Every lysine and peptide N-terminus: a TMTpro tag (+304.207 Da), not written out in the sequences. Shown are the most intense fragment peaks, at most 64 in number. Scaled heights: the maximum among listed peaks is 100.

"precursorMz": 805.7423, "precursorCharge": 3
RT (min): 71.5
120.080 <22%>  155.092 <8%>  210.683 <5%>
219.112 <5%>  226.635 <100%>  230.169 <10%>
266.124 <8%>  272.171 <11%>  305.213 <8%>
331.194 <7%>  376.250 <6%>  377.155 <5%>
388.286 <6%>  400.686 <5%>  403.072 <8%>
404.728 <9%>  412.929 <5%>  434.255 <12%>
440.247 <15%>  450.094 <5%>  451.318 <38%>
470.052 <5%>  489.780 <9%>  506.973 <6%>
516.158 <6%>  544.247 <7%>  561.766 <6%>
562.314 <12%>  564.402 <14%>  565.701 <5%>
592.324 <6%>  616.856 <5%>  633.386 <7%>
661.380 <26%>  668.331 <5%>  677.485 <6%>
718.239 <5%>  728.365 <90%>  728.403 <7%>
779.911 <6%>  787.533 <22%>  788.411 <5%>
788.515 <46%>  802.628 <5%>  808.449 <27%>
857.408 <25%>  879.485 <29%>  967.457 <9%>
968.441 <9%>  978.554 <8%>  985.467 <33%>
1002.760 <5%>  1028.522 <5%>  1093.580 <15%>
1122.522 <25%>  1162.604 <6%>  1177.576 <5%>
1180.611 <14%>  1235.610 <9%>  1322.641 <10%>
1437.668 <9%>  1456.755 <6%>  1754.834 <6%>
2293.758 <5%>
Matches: {"EQVFAVDSLHQEPGSSQPR": "99%"}
Modifications: only the fixed ones
Molecular formula: C98[13C]7H164N28[15N]2O35
Theoretical neutral mass: 2414.2151 Da
Error: -4.1 ppm
Intensity explained: 52%
Bond coverage: 13 of 18
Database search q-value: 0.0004
Species: Mus musculus
Order not shown by the fragments: P13-Q17, P18-R19
Peak identities: 272.17 y2+ +PR, 728.37 y7+, 857.41 y8+ +E, 985.47 y9+ +Q, 1122.52 y10+ +H, 561.77 y10++, 1235.61 y11+ +L, 1322.64 y12+ +S, 1437.67 y13+ +D, 1754.83 y16+ +FAV, 434.26 b1+ +E, 562.31 b2+ +Q, 661.38 b3+ +V, 808.45 b4+ +F, 879.49 b5+ +A, 978.55 b6+ +V, 1093.58 b7+ +D, 1180.61 b8+ +S, 779.91 b11++ +LHQ, 967.46 y9-H2O+, 968.44 y9-NH3+, 1162.60 b8-H2O+, 633.39 a3+, 219.11 int FA, 266.12 int HQ, 120.08 F immonium, 305.21 cleaved tag

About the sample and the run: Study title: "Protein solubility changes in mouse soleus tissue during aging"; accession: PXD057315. The sample derives from Mus musculus. The sample: run type: fraction series; material: soleus muscle; fraction: 54. Enzyme: trypsin. Instrument used: Orbitrap Exploris 480. Fragmentation used: HCD.